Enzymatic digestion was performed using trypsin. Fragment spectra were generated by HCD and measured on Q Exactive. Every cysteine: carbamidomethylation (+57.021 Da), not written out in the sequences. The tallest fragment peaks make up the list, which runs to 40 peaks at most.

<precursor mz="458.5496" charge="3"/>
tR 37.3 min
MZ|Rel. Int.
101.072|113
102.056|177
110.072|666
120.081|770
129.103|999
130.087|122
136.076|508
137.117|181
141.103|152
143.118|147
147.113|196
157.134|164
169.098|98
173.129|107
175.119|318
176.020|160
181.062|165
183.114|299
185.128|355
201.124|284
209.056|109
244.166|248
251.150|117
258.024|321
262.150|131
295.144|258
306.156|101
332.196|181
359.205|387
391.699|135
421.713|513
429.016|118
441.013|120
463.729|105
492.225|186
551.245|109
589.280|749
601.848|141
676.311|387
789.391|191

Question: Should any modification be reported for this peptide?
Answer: Yes. Mods: oxidation on M2 and a heavy SILAC label on R11.

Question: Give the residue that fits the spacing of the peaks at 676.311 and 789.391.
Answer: They sit 113.080 apart, and that matches leucine or isoleucine (L/I) (residue mass 113.084).

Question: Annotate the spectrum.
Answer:
immonium F: 120.081
y4: 589.280
immonium H: 110.072
y5: 676.311
y1: 185.128
y4++: 295.144
y6: 789.391
y3: 492.225
y2: 332.196
y7++: 463.729

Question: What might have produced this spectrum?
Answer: NM[+15.9949]SVHLSPCFR[+10.0083] - 99%

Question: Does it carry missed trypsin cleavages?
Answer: No site was missed.

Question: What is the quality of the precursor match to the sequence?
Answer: Calculated m/z: 458.5491; error: +1.0 ppm.

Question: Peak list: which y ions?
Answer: y1, y2, y3, y4, y5, y6 and y7.

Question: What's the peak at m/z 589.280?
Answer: It is y4 at m/z 589.280: the last 4 residues (PCFR), charge 1+.